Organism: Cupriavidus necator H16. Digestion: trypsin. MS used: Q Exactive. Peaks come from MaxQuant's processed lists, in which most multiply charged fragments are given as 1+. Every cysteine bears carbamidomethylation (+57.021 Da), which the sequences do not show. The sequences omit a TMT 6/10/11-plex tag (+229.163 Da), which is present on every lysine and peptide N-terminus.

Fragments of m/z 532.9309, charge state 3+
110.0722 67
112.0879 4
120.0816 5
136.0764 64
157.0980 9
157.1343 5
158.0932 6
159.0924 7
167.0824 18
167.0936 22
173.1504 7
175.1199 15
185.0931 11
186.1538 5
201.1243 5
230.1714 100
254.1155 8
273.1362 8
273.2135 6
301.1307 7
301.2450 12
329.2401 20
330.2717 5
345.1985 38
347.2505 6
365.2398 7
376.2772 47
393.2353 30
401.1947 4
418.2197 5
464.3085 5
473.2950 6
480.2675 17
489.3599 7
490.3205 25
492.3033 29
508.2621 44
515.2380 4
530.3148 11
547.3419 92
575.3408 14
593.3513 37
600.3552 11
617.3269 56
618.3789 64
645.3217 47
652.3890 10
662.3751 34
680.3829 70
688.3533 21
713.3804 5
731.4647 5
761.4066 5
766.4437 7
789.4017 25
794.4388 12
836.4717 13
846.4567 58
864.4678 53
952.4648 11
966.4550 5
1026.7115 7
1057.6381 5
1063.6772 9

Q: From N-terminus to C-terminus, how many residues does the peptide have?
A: A total of 11 residues.

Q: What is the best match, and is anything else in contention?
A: DYHYTGVNWGR
Confidence: 99%
Alternatives: none found

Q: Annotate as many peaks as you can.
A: 110.07 (H immonium) | 112.09 (R-NH3 immonium) | 136.08 (Y immonium) | 158.09 (y1-NH3+) | 159.09 (W immonium) | 175.12 (y1+) | 230.17 (tag ion) | 345.20 (b1+) | 401.19 (y3-NH3+) | 418.22 (y3+) | 480.27 (a2+) | 508.26 (b2+) | 515.24 (y4-NH3+) | 617.33 (a3+) | 645.32 (b3+) | 688.35 (y6+) | 789.40 (y7+) | 952.46 (y8+) | 966.46 (b6+)

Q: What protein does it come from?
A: Proline--tRNA ligase (proS, Q0K6Q0), residues 368 to 378.